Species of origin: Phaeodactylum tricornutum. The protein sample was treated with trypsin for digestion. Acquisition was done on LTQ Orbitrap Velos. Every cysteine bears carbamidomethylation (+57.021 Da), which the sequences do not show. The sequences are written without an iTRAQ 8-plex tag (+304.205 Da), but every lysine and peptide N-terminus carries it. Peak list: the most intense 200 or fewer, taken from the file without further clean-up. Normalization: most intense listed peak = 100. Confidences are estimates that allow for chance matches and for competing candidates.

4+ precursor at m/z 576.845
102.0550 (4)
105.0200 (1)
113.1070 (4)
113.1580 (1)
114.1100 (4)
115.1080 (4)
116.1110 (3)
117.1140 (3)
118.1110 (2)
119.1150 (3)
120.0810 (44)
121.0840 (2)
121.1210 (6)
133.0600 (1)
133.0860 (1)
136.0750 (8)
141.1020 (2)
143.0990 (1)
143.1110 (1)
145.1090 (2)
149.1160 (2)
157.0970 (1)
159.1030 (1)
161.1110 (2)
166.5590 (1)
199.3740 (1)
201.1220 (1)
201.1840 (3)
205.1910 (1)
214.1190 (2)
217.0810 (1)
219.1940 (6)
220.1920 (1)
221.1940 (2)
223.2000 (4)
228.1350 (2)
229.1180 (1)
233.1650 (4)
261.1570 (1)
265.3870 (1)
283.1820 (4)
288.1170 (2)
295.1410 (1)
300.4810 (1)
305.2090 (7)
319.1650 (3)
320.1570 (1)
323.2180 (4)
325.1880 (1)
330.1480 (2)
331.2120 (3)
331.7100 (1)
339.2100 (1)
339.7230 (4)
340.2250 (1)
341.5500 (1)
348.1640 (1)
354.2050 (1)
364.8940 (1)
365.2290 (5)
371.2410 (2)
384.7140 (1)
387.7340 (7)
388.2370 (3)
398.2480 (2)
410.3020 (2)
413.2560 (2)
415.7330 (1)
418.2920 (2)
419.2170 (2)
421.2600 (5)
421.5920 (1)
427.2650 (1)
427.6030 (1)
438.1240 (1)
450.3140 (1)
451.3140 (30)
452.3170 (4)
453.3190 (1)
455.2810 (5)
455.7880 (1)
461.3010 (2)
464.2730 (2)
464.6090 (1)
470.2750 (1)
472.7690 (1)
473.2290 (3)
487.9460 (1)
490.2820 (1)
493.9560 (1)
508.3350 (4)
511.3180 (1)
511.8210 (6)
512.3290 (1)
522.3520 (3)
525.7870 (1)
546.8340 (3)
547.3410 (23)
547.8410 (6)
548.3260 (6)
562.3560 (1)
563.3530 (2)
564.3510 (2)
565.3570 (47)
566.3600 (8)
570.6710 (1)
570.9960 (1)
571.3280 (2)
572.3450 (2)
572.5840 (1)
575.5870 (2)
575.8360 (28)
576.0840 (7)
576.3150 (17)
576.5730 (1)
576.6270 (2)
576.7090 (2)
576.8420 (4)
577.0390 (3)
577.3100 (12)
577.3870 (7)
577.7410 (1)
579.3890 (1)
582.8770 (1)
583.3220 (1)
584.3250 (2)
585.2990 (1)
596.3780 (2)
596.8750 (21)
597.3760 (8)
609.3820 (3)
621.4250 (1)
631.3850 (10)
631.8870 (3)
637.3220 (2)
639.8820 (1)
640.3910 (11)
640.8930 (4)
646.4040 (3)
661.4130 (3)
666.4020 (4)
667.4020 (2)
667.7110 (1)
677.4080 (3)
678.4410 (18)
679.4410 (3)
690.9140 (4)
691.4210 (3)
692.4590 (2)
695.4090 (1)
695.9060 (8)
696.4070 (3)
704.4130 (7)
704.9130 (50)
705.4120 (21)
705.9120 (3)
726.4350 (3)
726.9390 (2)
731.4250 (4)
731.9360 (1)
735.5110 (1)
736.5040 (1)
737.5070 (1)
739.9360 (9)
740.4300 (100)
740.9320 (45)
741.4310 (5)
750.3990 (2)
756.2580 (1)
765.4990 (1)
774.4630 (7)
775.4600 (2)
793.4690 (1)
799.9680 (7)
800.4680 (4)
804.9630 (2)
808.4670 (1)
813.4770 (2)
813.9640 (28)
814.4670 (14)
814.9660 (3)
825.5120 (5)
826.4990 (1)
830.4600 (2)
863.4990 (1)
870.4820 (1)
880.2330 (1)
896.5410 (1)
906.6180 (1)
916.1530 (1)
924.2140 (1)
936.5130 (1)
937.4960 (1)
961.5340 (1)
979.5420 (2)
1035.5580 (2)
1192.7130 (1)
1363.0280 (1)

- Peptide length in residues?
  Number of residues: 13.

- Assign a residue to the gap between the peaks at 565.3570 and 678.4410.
  Peak-to-peak difference 113.0840; matches leucine or isoleucine (L/I), residue mass 113.0841.

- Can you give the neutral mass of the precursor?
  The m/z less the proton mass (1.00728), all multiplied by 4, is 2303.351 Da.

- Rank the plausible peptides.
  KGDIAVSEAFLNK (prob. 99%)

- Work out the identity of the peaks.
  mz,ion
102.0550,imm. E
113.1070,reporter
114.1100,reporter
115.1080,reporter
116.1110,reporter
117.1140,reporter
118.1110,reporter
119.1150,reporter
121.1210,reporter
201.1220,int(DI-CO)
217.0810,int(SE)
228.1350,int(LN)
229.1180,int(DI)
233.1650,int(FL-CO)
261.1570,int(FL)
283.1820,y2++
288.1170,int(SEA)
305.2090,intact tag
331.2120,y3-NH3++
339.7230,y3++
340.2250,y3++ isotope
413.2560,y4++
451.3140,y1
452.3170,y1 isotope
453.3190,y1 2nd isotope
455.2810,b3++
511.8210,b4++
547.3410,b5++
547.8410,b5++ isotope
548.3260,y2-NH3
565.3570,y2
566.3600,y2 isotope
572.3450,p-H2O++++
572.5840,p-NH3++++
576.8420,p++++
596.8750,b6++
597.3760,b6++ isotope
631.3850,b7-H2O++
631.8870,b7-H2O++ isotope
640.3910,b7++
640.8930,b7++ isotope
661.4130,y3-NH3
678.4410,y3
679.4410,y3 isotope
695.9060,b8-H2O++
696.4070,b8-H2O++ isotope
704.9130,b8++
705.4120,b8++ isotope
705.9120,b8++ 2nd isotope
731.4250,b9-H2O++
740.4300,b9++
740.9320,b9++ isotope
741.4310,b9++ 2nd isotope
804.9630,b10-H2O++
813.9640,b10++
814.4670,b10++ isotope
814.9660,b10++ 2nd isotope
825.5120,y4
896.5410,y5